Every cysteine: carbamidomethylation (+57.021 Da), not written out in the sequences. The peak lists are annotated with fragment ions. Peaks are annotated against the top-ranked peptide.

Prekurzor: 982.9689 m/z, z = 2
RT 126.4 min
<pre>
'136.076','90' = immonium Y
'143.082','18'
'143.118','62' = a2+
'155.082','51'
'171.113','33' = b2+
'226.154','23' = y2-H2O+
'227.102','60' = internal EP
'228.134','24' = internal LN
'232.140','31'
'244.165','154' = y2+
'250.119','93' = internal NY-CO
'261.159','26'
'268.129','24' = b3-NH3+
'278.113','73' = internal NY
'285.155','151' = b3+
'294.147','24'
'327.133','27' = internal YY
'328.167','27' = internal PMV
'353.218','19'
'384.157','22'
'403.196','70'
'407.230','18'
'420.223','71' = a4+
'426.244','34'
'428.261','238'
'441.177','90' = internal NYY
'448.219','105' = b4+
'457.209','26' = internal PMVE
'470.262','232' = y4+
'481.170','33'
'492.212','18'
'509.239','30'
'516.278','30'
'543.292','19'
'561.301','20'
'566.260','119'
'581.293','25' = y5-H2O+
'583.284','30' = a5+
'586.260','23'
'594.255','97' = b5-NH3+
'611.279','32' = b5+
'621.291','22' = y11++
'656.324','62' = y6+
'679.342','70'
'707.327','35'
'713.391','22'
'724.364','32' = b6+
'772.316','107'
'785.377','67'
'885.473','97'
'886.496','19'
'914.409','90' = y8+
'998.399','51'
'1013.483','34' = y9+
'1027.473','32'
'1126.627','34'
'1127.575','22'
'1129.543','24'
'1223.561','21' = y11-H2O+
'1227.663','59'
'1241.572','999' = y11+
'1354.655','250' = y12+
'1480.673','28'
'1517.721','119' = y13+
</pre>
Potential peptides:
1. GLNYYLPMVEEGEPEPK [near certain]
Mods: none
Error: -0.2 ppm
Taxon: Mus musculus
Stretches of unproven order: G1-L2, P7-M8, G12-E13, P14-E15, P16-K17

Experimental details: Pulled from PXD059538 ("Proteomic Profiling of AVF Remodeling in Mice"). This sample is of Mus musculus origin. The digest was prepared with trypsin. The data come from Q Exactive HF.